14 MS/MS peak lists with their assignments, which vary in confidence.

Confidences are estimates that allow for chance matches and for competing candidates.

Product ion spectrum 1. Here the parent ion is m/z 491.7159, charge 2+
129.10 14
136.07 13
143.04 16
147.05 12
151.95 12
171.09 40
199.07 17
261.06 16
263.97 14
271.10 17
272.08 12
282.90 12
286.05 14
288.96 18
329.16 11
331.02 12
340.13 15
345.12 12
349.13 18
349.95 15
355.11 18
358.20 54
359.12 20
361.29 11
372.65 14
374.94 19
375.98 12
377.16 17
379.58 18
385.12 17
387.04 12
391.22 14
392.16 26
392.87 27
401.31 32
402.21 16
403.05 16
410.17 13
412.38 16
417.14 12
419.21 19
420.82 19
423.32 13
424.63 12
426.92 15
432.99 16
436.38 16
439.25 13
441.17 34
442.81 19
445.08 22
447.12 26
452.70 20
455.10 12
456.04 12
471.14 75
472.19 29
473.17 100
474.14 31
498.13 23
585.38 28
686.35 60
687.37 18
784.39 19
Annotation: 147.05: y1 | 261.06: y3 | 358.20: y4 | 784.39: y8 | 441.17: y9^2+ | 199.07: b2 | 387.04: b4 | 129.10: y1-H2O | 340.13: y4-H2O | 498.13: y6-H3PO4 | 585.38: y7-H3PO4 | 686.35: y8-H3PO4 | 171.09: a2 | 442.81: precursor-H3PO4^2+ | 687.37: y8-H3PO4 M+1
Best hit: TPTSAS[Phospho]PGGK (confidence 85%) / TPTS[Phospho]ASPGGK (confidence 10%)
Too few site-determining ions to place the modification firmly.
PTMs: phosphorylation on S6 | Matched intensity: 28% | Protein: MKI67 FHA domain-interacting nucleolar phosphoprotein (Nifk, Q91VE6) | Precursor neutral mass: 981.417 Da | Residues the ladder does not order: T3-S4, A5-S6

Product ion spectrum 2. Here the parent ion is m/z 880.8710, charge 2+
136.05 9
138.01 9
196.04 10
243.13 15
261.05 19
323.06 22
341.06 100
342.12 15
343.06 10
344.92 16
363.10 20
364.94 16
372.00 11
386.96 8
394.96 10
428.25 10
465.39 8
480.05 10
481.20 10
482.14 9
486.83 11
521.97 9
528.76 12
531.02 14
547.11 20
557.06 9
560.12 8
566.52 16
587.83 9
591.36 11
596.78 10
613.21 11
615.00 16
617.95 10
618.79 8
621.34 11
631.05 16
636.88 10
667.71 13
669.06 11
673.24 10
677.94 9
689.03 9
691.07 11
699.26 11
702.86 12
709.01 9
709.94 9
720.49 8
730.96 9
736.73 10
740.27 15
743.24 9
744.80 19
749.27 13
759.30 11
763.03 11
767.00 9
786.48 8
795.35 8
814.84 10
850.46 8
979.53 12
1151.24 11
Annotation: none made
Best hit: unknown
Precursor neutral mass: 1759.727 Da

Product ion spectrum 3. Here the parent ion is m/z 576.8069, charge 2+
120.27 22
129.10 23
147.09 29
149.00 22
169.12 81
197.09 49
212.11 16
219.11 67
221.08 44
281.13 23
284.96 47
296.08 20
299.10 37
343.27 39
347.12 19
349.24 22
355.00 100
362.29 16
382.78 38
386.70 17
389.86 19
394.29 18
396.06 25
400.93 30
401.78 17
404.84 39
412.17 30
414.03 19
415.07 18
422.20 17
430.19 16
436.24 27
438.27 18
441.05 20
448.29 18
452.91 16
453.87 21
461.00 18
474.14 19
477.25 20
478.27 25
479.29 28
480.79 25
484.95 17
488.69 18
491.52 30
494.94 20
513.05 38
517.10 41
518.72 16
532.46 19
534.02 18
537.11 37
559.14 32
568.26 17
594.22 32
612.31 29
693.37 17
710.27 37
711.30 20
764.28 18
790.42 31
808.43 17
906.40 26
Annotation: 147.09: y1 | 343.27: y3 | 710.27: y6 | 906.40: y8 | 453.87: y8^2+ | 129.10: y1-H2O | 412.17: y4-H3PO4 | 612.31: y6-H3PO4 | 808.43: y8-H3PO4 | 219.11: a2
Best hit: FVPVVTS[Phospho]PVK (confidence 80%) / FVPVVT[Phospho]SPVK (confidence 15%)
Too few site-determining ions to place the modification firmly.
Protein: Histone-lysine N-methyltransferase 2B (Kmt2b, O08550) | Precursor neutral mass: 1151.599 Da

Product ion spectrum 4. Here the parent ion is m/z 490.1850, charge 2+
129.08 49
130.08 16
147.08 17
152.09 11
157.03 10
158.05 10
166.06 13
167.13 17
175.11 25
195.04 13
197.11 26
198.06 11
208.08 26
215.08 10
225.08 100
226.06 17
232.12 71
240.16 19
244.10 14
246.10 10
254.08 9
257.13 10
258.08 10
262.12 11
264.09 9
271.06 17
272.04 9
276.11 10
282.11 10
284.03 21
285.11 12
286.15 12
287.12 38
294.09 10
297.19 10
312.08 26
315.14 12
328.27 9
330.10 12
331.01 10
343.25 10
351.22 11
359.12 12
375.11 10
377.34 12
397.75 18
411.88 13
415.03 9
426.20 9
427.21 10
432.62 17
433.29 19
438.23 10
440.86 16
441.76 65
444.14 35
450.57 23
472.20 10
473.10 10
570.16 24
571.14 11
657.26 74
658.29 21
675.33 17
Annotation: 175.11: y1 | 232.12: y2 | 444.14: y4 | 225.08: b2 | 312.08: b3 | 215.08: y2-NH3 | 330.10: y3-NH3 | 426.20: y4-H2O | 427.21: y4-NH3 | 570.16: y6-H3PO4 | 657.26: y7-H3PO4 | 294.09: b3-H2O | 197.11: a2 | 284.03: a3 | 571.14: y6-H3PO4 M+1 | 658.29: y7-H3PO4 M+1
Best hit: SHSGS[Phospho]PDGR (confidence 95%)
PTMs: phosphorylation on S5 | Matched intensity: 40% | Protein: RNA-binding motif protein, X-linked 2 (Rbmx2, Q8R0F5) | Precursor neutral mass: 978.355 Da | Residues the ladder does not order: S1-H2, G4-S5, P6-D7

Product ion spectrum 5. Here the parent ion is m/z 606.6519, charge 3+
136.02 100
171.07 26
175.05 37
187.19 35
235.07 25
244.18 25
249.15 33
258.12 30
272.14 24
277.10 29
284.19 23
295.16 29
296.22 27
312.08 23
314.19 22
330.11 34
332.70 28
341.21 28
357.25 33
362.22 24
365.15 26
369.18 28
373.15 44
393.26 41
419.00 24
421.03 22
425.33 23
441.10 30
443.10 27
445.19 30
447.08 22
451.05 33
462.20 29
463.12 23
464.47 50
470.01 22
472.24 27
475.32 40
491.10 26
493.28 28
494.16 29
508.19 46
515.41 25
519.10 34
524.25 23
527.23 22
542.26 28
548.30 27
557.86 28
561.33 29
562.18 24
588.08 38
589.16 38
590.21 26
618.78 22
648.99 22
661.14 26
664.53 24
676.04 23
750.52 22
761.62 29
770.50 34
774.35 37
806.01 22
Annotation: 175.05: y1 | 272.14: y2 | 770.50: y6 | 548.30: y9^2+ | 542.26: b4 | 475.32: b7^2+ | 774.35: b12^2+
Best hit: Y[Phospho]QGLT[Phospho]ILVKKEIPR (confidence 40%) / other (confidence 60%)
Precursor neutral mass: 1816.934 Da

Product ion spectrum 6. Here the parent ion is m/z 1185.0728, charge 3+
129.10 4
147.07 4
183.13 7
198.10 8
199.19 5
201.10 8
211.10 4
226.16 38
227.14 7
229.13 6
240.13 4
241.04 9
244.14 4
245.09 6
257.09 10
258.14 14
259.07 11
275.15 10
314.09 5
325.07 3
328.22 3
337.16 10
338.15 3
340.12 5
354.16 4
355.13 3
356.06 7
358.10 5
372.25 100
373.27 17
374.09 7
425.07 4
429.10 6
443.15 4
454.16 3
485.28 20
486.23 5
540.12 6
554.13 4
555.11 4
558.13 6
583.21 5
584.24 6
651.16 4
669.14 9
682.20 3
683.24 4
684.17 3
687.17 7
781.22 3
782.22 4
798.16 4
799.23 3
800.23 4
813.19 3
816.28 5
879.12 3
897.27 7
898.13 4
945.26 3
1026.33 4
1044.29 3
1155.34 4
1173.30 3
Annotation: none made
Best hit: none found
Precursor neutral mass: 3552.197 Da

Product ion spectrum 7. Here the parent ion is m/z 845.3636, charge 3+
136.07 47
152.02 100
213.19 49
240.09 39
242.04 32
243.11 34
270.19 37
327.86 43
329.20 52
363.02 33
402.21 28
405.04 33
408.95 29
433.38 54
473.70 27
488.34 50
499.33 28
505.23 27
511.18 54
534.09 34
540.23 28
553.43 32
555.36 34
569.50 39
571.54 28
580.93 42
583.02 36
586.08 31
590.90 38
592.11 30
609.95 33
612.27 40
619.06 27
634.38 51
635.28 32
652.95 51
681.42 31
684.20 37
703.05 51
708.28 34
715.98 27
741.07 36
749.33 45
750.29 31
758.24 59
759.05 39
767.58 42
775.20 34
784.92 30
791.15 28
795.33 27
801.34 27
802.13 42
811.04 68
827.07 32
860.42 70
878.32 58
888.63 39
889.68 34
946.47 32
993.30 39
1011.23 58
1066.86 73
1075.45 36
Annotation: 363.02: y3 | 634.38: y6 | 749.33: y7 | 878.32: y8 | 993.30: y9 | 619.06: y11^2+ | 408.95: b8^2+
Best hit: SSIQEDGVSEVS[Phospho]DKDEDSLASTR (confidence 95%) / SSIQEDGVS[Phospho]EVSDKDEDSLASTR (confidence 5%)
Too few site-determining ions to place the modification firmly.
PTMs: phosphorylation on S12 | Matched intensity: 11% | Protein: tRNA methyltransferase 10 homolog C (Trmt10c, Q3UFY8) | Precursor neutral mass: 2533.069 Da | Residues the ladder does not order: S1-V8, S9-S12, D13-K14, S18-A20, S21-R23

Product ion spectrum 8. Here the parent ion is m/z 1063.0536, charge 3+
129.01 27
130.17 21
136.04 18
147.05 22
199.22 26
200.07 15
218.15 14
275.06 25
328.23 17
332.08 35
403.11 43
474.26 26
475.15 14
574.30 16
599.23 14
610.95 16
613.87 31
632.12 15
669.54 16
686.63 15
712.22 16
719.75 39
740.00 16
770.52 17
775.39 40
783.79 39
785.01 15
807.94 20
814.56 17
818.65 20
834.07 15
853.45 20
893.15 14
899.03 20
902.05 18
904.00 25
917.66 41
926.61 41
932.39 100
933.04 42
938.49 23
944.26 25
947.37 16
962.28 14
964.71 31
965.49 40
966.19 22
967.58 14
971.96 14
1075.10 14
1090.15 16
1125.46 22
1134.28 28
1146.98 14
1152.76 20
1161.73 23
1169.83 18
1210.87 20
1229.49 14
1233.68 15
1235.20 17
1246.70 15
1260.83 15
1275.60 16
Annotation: none made
Best hit: not identified
Precursor neutral mass: 3186.139 Da

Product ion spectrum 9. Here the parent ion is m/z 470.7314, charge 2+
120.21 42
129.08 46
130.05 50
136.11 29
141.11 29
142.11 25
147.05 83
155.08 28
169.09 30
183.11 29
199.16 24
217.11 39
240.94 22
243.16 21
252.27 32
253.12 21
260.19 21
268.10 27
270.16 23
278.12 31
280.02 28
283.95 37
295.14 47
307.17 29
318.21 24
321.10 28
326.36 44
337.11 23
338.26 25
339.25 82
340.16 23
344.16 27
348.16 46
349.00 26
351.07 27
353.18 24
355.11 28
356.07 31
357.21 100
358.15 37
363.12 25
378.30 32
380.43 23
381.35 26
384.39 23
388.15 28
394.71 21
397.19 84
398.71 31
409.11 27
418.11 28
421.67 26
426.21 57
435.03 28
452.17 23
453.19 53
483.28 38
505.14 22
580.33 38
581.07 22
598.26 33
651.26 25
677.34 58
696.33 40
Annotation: 147.05: y1 | 260.19: y2 | 357.21: y3 | 696.33: y6 | 397.19: y7^2+ | 129.08: y1-H2O | 243.16: y2-NH3 | 339.25: y3-H2O | 426.21: y4-H3PO4 | 598.26: y6-H3PO4 | 217.11: a2 | 421.67: precursor-H3PO4^2+
Best hit: FPATS[Phospho]PLK (confidence 90%) / FPAT[Phospho]SPLK (confidence 5%)
Too few site-determining ions to place the modification firmly.
PTMs: phosphorylation on S5 | Matched intensity: 29% | Protein: DEP domain-containing protein 1A (Depdc1a, Q8CIG0) | Precursor neutral mass: 939.448 Da | Residues the ladder does not order: A3-S5

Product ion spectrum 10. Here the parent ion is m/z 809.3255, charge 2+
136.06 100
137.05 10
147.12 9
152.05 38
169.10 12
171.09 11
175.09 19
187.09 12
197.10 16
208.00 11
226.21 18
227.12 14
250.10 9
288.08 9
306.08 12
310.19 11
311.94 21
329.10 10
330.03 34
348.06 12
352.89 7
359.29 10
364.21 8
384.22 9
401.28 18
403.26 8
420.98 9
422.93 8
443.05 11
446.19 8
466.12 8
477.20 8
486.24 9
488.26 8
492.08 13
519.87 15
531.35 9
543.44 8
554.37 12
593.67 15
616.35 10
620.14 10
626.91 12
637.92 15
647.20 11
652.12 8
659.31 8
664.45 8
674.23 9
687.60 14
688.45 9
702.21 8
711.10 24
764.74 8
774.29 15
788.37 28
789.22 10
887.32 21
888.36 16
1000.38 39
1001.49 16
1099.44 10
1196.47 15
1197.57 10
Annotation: 175.09: y1 | 401.28: y3 | 659.31: y5 | 788.37: y6 | 887.32: y7 | 1000.38: y8 | 1099.44: y9 | 1196.47: y10 | 384.22: y3-NH3 | 420.98: b4-H3PO4 | 789.22: y6 M+1 | 888.36: y7 M+1 | 1001.49: y8 M+1 | 1197.57: y10 M+1
Best hit: S[Phospho]SS[Phospho]PVLVEEEPER (confidence 45%) / SS[Phospho]S[Phospho]PVLVEEEPER (confidence 40%) / S[Phospho]S[Phospho]SPVLVEEEPER (confidence 10%)
Too few site-determining ions to place the modification firmly.
Protein: Phosphatase and actin regulator 4 (Phactr4, Q501J7) | Precursor neutral mass: 1616.636 Da

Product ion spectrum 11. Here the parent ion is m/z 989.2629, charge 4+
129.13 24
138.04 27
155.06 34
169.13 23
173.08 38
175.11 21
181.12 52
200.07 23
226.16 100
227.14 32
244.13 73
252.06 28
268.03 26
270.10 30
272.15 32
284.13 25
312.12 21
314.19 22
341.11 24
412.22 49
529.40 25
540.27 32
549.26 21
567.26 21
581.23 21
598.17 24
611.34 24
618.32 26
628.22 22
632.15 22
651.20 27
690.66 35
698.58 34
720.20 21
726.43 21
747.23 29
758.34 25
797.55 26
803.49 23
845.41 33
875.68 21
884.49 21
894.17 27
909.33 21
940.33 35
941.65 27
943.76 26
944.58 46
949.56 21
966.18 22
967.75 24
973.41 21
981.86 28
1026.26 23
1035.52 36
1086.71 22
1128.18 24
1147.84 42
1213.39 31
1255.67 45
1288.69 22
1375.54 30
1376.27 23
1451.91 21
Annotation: none made
Best hit: no confident match
Precursor neutral mass: 3953.022 Da

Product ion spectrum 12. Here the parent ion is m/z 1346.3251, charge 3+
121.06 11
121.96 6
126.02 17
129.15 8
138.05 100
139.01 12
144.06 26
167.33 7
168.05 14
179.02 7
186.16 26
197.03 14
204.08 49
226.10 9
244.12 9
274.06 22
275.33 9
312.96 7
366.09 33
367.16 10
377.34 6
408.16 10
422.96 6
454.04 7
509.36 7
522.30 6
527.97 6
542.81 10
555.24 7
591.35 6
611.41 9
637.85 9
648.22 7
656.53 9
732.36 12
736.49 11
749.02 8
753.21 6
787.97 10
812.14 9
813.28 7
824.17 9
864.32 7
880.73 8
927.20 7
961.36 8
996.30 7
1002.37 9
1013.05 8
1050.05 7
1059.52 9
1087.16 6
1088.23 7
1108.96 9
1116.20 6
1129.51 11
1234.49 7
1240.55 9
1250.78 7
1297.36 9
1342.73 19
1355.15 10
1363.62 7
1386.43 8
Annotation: none made
Best hit: unknown
Precursor neutral mass: 4035.953 Da

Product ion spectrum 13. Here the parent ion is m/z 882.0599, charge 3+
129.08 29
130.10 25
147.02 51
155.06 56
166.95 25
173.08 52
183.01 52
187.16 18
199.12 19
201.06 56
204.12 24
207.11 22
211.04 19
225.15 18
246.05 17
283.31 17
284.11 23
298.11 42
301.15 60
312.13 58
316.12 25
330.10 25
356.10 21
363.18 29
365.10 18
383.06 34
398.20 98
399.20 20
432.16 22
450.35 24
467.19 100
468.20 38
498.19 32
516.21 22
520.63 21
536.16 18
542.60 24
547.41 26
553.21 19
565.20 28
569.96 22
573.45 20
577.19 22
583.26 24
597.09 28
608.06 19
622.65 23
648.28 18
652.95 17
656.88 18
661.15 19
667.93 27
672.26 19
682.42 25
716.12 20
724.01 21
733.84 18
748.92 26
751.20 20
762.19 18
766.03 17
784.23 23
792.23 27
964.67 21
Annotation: 147.02: y1 | 204.12: y2 | 301.15: y3 | 468.20: y4 | 565.20: y5 | 547.41: y10^2+ | 964.67: y17^2+ | 201.06: b2 | 330.10: b3 | 516.21: b5 | 129.08: y1-H2O | 284.11: y3-NH3 | 467.19: y5-H3PO4 | 183.01: b2-H2O | 312.13: b3-H2O | 173.08: a2 | 498.19: b5-H2O or y10-H3PO4^2+
Best hit: EAEADLSFQSFHSTQTDLAPS[Phospho]PGK selected as M+1 (confidence 90%)
PTMs: phosphorylation on S21 | Matched intensity: 38% | Protein: Ankycorbin (Rai14, Q9EP71) | Precursor neutral mass: 2643.158 Da (M+1 peak) | Residues the ladder does not order: E1-A2, A4-D5, L6-S7, F8-T14, Q15-A19

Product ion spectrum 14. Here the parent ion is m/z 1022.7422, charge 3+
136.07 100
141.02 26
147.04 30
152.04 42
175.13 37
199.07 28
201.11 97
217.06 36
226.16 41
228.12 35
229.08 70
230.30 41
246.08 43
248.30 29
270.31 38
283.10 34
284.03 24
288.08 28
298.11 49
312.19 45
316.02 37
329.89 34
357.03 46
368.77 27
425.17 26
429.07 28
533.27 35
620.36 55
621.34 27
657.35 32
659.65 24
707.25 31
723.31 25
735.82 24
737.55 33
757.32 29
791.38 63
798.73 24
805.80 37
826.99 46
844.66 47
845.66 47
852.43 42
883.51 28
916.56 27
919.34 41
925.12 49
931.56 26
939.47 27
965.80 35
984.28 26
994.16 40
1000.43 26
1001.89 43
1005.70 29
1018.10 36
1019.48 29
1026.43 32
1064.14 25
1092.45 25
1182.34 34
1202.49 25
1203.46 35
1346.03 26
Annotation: 175.13: y1 | 246.08: y2 | 533.27: y5 | 620.36: y6 | 757.32: y7 | 931.56: y9 | 1001.89: y19^2+ | 229.08: b2 | 228.12: y2-H2O | 1000.43: y10-H3PO4 | 1202.49: y12-H3PO4 | 723.31: y14-H3PO4^2+ | 298.11: b3-H2O | 1019.48: b21-H3PO4^2+ | 201.11: a2 | 288.08: a3 | 621.34: y6 M+1
Best hit: VESASMTGDSVSEADGNESDS[Phospho]SSHSSLSAR (confidence 40%) / VESASMTGDSVSEADGNES[Phospho]DSSSHSSLSAR (confidence 35%) / VESASMTGDSVSEADGNESDSS[Phospho]SHSSLSAR (confidence 10%) / VESASMTGDSVSEADGNESDSSS[Phospho]HSSLSAR (confidence 5%)
Too few site-determining ions to place the modification firmly.
Protein: Golgin subfamily A member 3 (Golga3, P55937) | Precursor neutral mass: 3065.205 Da

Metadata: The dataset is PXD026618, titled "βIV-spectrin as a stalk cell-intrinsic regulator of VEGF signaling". The sample comes from Mus musculus. Mass spectrometer used: Orbitrap Fusion Lumos. Expect fragment mass errors of up to 0.5 m/z.